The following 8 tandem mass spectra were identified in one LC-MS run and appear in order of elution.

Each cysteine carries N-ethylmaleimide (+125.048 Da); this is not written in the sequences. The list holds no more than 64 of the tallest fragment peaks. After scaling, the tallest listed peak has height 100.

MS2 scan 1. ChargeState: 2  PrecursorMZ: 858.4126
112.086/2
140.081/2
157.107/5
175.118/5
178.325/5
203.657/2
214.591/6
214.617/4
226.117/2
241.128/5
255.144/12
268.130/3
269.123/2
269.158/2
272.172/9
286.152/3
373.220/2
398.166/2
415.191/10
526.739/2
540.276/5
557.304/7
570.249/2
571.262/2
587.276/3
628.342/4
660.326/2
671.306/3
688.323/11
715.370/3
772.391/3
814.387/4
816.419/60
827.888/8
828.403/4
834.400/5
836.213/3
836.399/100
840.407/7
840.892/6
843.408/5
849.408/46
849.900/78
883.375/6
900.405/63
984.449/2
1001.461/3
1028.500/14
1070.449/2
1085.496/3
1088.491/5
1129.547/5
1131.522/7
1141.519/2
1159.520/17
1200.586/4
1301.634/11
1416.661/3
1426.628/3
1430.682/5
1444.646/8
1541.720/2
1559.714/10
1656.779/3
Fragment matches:
| m/z | ion |
|---|---|
| 112.086 | R-NH3 immonium |
| 157.107 | y1-H2O |
| 175.118 | y1 |
| 255.144 | y2-NH3 |
| 269.123 | b2-NH3 |
| 272.172 | y2 |
| 286.152 | b2 |
| 373.220 | y3 |
| 398.166 | b3-NH3 |
| 415.191 | b3 |
| 540.276 | y5-NH3 |
| 557.304 | y5 |
| 570.249 | b5-NH3 |
| 571.262 | b11-H2O^2 |
| 587.276 | b5 |
| 628.342 | y6 |
| 660.326 | a6 |
| 671.306 | b6-NH3 |
| 688.323 | b6 |
| 715.370 | y7 |
| 816.419 | y8 |
| 849.408 | prec-H2O^2 |
| 849.900 | prec-NH3^2 |
| 883.375 | b8-NH3 |
| 900.405 | b8 |
| 1001.461 | b9 |
| 1028.500 | y10 |
| 1088.491 | b10 |
| 1129.547 | y11 |
| 1131.522 | a11 |
| 1141.519 | b11-H2O |
| 1159.520 | b11 |
| 1200.586 | y12 |
| 1301.634 | y13 |
| 1416.661 | a14 |
| 1426.628 | b14-H2O |
| 1430.682 | y14 |
| 1444.646 | b14 |
| 1541.720 | b15 |
| 1559.714 | y15 |
Interpretation: REETATPDTSAPSTPR (0.99)

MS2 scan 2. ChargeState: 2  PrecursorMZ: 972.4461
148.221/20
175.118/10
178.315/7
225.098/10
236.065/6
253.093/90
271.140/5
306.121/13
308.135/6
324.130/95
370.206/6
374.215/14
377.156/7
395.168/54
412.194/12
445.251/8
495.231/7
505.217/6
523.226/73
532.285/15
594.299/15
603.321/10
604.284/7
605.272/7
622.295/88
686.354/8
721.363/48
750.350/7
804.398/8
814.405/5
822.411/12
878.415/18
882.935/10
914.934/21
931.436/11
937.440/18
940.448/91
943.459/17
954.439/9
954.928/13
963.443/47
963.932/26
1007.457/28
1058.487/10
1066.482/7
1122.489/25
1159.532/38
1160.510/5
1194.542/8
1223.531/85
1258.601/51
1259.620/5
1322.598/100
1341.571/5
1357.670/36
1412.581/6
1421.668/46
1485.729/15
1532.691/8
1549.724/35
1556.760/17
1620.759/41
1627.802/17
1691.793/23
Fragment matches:
| m/z | ion |
|---|---|
| 175.118 | y1 |
| 225.098 | a2 |
| 253.093 | b2 |
| 271.140 | AAQ internal |
| 306.121 | b3-H2O |
| 324.130 | b3 |
| 370.206 | AAQV internal |
| 374.215 | y3 |
| 377.156 | b4-H2O |
| 395.168 | b4 |
| 445.251 | y4 |
| 495.231 | y9-H2O^2 |
| 505.217 | b5-H2O |
| 523.226 | b5 |
| 532.285 | y5 |
| 594.299 | a6 |
| 603.321 | y6 |
| 604.284 | b6-H2O |
| 605.272 | b6-NH3 |
| 622.295 | b6 |
| 686.354 | y7-CH4SO |
| 721.363 | b7 |
| 750.350 | y7 |
| 804.398 | b8-H2O |
| 822.411 | b8 |
| 878.415 | y8 |
| 882.935 | y17-CH4SO^2 |
| 914.934 | y17^2 |
| 937.440 | b9 |
| 940.448 | prec-CH4SO^2 |
| 943.459 | y9-CH4SO |
| 963.443 | prec-H2O^2 |
| 963.932 | prec-NH3^2 |
| 1007.457 | y9 |
| 1058.487 | y10-CH4SO |
| 1066.482 | b10 |
| 1122.489 | y10 |
| 1159.532 | y11-CH4SO |
| 1194.542 | b11 |
| 1223.531 | y11 |
| 1258.601 | y12-CH4SO |
| 1322.598 | y12 |
| 1341.571 | b12 |
| 1357.670 | y13-CH4SO |
| 1421.668 | y13 |
| 1485.729 | y14-CH4SO |
| 1532.691 | y14-NH3 |
| 1549.724 | y14 |
| 1556.760 | y15-CH4SO |
| 1620.759 | y15 |
| 1627.802 | y16-CH4SO |
| 1691.793 | y16 |
Interpretation: DHAAQVVTDEQM[Oxidation]ASAAQR (0.99)

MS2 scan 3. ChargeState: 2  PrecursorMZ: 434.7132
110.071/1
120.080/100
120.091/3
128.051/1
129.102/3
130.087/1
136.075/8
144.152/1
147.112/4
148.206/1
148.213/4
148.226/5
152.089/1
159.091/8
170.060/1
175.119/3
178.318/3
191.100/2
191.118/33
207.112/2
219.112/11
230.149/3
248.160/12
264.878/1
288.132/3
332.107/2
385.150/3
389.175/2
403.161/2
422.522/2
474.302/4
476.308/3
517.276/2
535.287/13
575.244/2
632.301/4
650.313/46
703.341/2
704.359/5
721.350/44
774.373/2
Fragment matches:
| m/z | ion |
|---|---|
| 120.080 | F immonium |
| 129.102 | y1-H2O |
| 130.087 | y1-NH3 |
| 147.112 | y1 |
| 159.091 | W immonium |
| 191.118 | a2 |
| 219.112 | b2 |
| 230.149 | y2-H2O |
| 248.160 | y2 |
| 288.132 | TW internal |
| 385.150 | DTW-H2O internal |
| 403.161 | DTW internal |
| 517.276 | y4-H2O |
| 535.287 | y4 |
| 632.301 | y5-H2O |
| 650.313 | y5 |
| 703.341 | y6-H2O |
| 721.350 | y6 |
Interpretation: FADTWTK (0.99)

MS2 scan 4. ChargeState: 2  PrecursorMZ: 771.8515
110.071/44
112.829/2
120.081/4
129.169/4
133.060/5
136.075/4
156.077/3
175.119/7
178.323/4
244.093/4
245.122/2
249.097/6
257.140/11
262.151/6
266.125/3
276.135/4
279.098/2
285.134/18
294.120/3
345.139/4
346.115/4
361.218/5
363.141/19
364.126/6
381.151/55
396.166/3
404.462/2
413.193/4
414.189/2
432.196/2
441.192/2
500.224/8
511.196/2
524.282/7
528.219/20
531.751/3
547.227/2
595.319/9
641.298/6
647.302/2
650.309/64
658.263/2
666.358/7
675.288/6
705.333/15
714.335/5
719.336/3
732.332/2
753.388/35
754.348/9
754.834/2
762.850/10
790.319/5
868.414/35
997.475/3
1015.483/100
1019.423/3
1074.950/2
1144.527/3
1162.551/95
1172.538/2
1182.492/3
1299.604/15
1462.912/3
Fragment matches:
| m/z | ion |
|---|---|
| 110.071 | H immonium |
| 120.081 | F immonium |
| 136.075 | Y immonium |
| 175.119 | y1 |
| 244.093 | b2 |
| 245.122 | y2-NH3 |
| 257.140 | HF-CO internal |
| 262.151 | y2 |
| 266.125 | QH internal |
| 285.134 | HF internal |
| 345.139 | DSAA internal |
| 361.218 | y3 |
| 363.141 | b3-H2O |
| 364.126 | b3-NH3 |
| 381.151 | b3 |
| 413.193 | QHF internal |
| 500.224 | a4 |
| 511.196 | b4-NH3 |
| 524.282 | y4 |
| 528.219 | b4 |
| 547.227 | HFFD internal |
| 595.319 | y5 |
| 641.298 | y11-H2O^2 |
| 650.309 | y11^2 |
| 658.263 | b5-NH3 |
| 666.358 | y6 |
| 675.288 | b5 |
| 705.333 | y12-H2O^2 |
| 714.335 | y12^2 |
| 753.388 | y7 |
| 762.850 | prec-H2O^2 |
| 790.319 | b6 |
| 868.414 | y8 |
| 997.475 | y9-H2O |
| 1015.483 | y9 |
| 1019.423 | b9 |
| 1162.551 | y10 |
| 1182.492 | b10 |
| 1299.604 | y11 |
Interpretation: DQHFFDSAAYVSR (0.99)

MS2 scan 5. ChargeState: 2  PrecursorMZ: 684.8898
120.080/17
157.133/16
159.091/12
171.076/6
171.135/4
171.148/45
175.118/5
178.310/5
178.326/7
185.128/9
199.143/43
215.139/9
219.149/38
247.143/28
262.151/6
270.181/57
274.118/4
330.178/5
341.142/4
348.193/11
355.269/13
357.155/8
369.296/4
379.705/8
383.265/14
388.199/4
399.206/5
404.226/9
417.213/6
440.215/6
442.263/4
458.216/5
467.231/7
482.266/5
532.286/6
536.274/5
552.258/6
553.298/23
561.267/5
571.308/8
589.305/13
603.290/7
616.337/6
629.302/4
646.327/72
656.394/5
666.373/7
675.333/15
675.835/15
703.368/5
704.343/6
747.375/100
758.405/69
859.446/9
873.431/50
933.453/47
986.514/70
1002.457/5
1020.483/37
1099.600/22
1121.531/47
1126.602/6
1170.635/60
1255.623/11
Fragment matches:
| m/z | ion |
|---|---|
| 171.148 | a2 |
| 199.143 | b2 |
| 270.181 | b3 |
| 341.142 | PNE internal |
| 355.269 | a4 |
| 379.705 | y7^2 |
| 383.265 | b4 |
| 440.215 | IDPN internal |
| 758.405 | y7 |
| 873.431 | y8 |
| 986.514 | y9 |
| 1099.600 | y10 |
| 1170.635 | y11 |
Interpretation: VVAIIDPNETVAK (0.90)
Likely co-fragmented peptide: VFTSWTGGGAAASR/2 at m/z 684.34, with y1 175.118, b2 247.143, y2 262.151, b3 348.193, y4 404.226, y6 532.286, y7 589.305, y8 646.327, y9 747.375, y10 933.453, y11 1020.483, y12 1121.531

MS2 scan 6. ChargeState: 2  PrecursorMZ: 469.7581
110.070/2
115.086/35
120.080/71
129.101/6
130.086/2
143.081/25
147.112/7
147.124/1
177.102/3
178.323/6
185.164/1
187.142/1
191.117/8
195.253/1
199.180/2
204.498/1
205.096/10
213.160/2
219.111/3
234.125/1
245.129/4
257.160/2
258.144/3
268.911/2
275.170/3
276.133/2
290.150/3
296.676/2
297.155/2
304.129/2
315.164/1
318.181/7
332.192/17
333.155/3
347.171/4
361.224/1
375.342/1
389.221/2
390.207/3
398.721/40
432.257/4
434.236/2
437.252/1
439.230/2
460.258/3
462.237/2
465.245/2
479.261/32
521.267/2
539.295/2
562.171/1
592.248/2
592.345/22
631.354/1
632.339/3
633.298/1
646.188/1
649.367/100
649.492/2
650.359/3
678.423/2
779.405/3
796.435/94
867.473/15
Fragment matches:
| m/z | ion |
|---|---|
| 115.086 | a2 |
| 120.080 | F immonium |
| 129.101 | y1-H2O |
| 130.086 | y1-NH3 |
| 143.081 | b2 |
| 147.112 | y1 |
| 177.102 | FG-CO internal |
| 191.117 | AF-CO internal |
| 205.096 | FG internal |
| 219.111 | AF internal |
| 257.160 | y2-H2O |
| 258.144 | y2-NH3 |
| 275.170 | y2 |
| 276.133 | AFG internal |
| 290.150 | b3 |
| 296.676 | y5^2 |
| 315.164 | y3-NH3 |
| 318.181 | FGL internal |
| 332.192 | y3 |
| 333.155 | FGQ internal |
| 347.171 | b4 |
| 389.221 | AFGL internal |
| 390.207 | y7-NH3^2 |
| 398.721 | y7^2 |
| 434.236 | y8^2 |
| 460.258 | b5 |
| 462.237 | y4-NH3 |
| 479.261 | y4 |
| 592.345 | y5 |
| 632.339 | y6-NH3 |
| 649.367 | y6 |
| 779.405 | y7-NH3 |
| 796.435 | y7 |
| 867.473 | y8 |
Interpretation: AAFGLFGQK (0.99)

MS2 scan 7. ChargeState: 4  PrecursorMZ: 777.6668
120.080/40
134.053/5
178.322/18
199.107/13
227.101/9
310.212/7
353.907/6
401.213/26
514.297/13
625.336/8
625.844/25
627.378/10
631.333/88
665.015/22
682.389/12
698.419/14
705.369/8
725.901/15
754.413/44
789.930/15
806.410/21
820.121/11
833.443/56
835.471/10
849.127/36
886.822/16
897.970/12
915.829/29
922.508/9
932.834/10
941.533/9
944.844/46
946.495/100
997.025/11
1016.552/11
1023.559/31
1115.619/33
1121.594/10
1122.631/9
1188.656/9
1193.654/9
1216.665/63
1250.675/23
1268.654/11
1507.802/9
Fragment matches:
| m/z | ion |
|---|---|
| 120.080 | F immonium |
| 199.107 | TP internal |
| 227.101 | PE internal |
| 310.212 | PLV internal |
| 401.213 | y3 |
| 514.297 | y4 |
| 625.844 | y12^2 |
| 627.378 | y5 |
| 631.333 | y19^3 |
| 665.015 | y20^3 |
| 682.389 | y13^2 |
| 698.419 | y6 |
| 725.901 | y14^2 |
| 754.413 | y15^2 |
| 789.930 | y16^2 |
| 806.410 | b8 |
| 820.121 | y24^3 |
| 833.443 | y17^2 |
| 835.471 | y7 |
| 849.127 | y25^3 |
| 886.822 | y26^3 |
| 897.970 | y18^2 |
| 915.829 | y27^3 |
| 922.508 | y8 |
| 944.844 | y28^3 |
| 946.495 | y19^2 |
| 997.025 | y20^2 |
| 1016.552 | b10 |
| 1023.559 | y9 |
| 1115.619 | b11 |
| 1122.631 | y10 |
| 1193.654 | y11 |
| 1216.665 | b12 |
| 1250.675 | y12 |
Interpretation: GAFSSLSRPLVTPESAGSIGAVTSHAIIPER (0.99)

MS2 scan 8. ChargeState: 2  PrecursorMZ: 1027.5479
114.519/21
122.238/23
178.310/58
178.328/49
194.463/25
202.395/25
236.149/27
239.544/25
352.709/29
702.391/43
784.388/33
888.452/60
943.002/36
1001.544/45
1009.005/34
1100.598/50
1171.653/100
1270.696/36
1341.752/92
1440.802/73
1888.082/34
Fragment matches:
| m/z | ion |
|---|---|
| 702.391 | y8 |
| 784.388 | b8 |
| 888.452 | y10 |
| 1001.544 | y11 |
| 1100.598 | y12 |
| 1171.653 | y13 |
| 1270.696 | y14 |
| 1341.752 | y15 |
| 1440.802 | y16 |
Interpretation: EAQEGVVAVAVLADGTGGVGVR (0.90)

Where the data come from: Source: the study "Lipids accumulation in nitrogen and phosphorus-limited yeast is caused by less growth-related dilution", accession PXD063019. Species in the dataset: Yarrowia lipolytica and Rhodotorula toruloides. Recorded for this sample: strain: IFO0880; material: cells; method: label-free data-dependent acquisition, Orbitrap Fusion Lumos. Protease used: trypsin. Fragmentation technique: HCD.